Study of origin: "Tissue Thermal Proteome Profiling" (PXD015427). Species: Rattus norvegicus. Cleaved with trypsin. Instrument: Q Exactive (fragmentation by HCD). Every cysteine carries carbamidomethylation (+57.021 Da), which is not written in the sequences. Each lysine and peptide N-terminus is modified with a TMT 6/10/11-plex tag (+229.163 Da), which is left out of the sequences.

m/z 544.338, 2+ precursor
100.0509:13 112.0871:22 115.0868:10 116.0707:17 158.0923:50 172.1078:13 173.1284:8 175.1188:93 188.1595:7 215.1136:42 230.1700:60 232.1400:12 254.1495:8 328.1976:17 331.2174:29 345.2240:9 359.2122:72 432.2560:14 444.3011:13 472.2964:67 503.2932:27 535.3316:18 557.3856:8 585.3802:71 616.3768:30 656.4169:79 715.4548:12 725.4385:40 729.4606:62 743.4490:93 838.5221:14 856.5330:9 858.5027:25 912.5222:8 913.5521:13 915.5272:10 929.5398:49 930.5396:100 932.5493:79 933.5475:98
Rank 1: ELLASLGR 99%
Modifications: only the fixed ones; Elemental formula: C45[13C]4H87N12[15N]O14; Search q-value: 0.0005; Organism: Rattus norvegicus; Observed mass: 1086.661 Da; Order not shown by the fragments: none
Peak identities:
  112.09 imm. R-NH3
  158.09 y1-NH3
  175.12 y1
  215.11 y2-NH3
  230.17 intact tag
  232.14 y2
  328.20 y3-NH3
  331.22 a1
  345.22 y3
  359.21 b1
  432.26 y4
  444.30 a2
  472.30 b2
  503.29 y5
  535.33 prec-H2O 2+
  557.39 a3
  585.38 b3
  616.38 y6
  656.42 b4
  715.45 a5
  725.44 b5-H2O
  729.46 y7
  743.45 b5
  838.52 b6-H2O
  856.53 b6
  913.55 b7